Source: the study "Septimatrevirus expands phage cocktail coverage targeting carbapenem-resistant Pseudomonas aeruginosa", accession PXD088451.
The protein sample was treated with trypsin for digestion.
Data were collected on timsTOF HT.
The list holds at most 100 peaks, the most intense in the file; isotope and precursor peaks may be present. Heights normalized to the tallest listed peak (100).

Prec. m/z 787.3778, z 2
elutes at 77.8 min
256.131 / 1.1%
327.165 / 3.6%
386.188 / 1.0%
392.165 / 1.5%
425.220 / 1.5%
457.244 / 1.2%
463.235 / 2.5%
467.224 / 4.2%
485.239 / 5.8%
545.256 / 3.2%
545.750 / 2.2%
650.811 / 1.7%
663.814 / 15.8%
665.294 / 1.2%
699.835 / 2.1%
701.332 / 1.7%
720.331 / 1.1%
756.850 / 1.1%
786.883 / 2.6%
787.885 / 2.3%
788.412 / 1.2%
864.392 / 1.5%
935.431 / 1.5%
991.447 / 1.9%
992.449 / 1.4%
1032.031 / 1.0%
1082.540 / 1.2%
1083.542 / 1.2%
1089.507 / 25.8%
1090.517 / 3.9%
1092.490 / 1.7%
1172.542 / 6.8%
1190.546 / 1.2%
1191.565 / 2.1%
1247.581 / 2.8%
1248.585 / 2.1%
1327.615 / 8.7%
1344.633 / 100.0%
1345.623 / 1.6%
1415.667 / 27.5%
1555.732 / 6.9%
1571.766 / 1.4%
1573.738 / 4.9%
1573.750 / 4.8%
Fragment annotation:
mz,ion
425.220,y3
701.332,y5
864.392,y6
935.431,y7
1089.507,y9
545.256,y9(2+)
1190.546,y10
1247.581,y11
1344.633,y12
1415.667,y13
327.165,b4
485.239,b6
1172.542,y10-H2O
1327.615,y12-NH3
663.814,y12-H2O(2+)
699.835,y13-NH3(2+)
467.224,b6-H2O
1573.738,p
256.131,internal PGT
665.294,internal PGAYFE
1090.517,y9 M+1
1248.585,y11 M+1
Interpretation: SAAPGTPGAYFEMFK, confident, 99%
Elemental formula: C73H104N16O21S | Explained intensity: 84% | Precursor neutral mass: 1572.741 Da